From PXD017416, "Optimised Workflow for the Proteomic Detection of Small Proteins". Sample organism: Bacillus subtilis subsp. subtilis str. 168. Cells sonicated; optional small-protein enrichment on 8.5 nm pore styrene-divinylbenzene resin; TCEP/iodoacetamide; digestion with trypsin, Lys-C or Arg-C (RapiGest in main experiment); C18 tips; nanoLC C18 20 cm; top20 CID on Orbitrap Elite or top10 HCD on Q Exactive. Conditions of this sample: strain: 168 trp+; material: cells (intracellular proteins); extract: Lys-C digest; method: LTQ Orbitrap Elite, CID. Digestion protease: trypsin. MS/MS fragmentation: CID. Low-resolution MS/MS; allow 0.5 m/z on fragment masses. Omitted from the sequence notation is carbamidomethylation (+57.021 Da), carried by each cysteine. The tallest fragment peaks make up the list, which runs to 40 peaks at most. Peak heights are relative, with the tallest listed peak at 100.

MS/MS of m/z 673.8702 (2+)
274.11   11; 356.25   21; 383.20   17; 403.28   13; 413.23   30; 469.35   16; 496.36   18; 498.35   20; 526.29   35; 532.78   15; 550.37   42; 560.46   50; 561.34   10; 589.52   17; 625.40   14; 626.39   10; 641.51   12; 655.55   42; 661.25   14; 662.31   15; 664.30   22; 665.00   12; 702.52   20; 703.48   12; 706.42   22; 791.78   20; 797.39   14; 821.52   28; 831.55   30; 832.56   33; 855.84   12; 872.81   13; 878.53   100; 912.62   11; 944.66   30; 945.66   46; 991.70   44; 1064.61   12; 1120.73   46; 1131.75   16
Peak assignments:
| m/z | ion |
|---|---|
| 274.11 | y2 |
| 356.25 | b3 |
| 403.28 | y3 |
| 469.35 | b4 |
| 496.36 | y9²⁺ |
| 498.35 | a5 |
| 526.29 | b5 |
| 550.37 | y4 |
| 641.51 | b6 |
| 665.00 | precursor-H2O²⁺ |
| 706.42 | y6 |
| 797.39 | b8 |
| 821.52 | y7 |
| 878.53 | y8 |
| 944.66 | b9 |
| 991.70 | y9 |
| 1120.73 | y10 |
Best candidate: ILELGDGVFEVR, probability 99%
Modifications: none; Chemical formula: C61H99N15O19; Monoisotopic mass: 1345.7242 Da; Explained intensity: 50%; Bonds covered: 8 of 11; From protein: Chaperone protein DnaK (dnaK, P17820); Position in protein: 178-189; Species: Bacillus subtilis; Observed mass: 1345.726 Da; Stretches of unproven order: G7-V8, V11-R12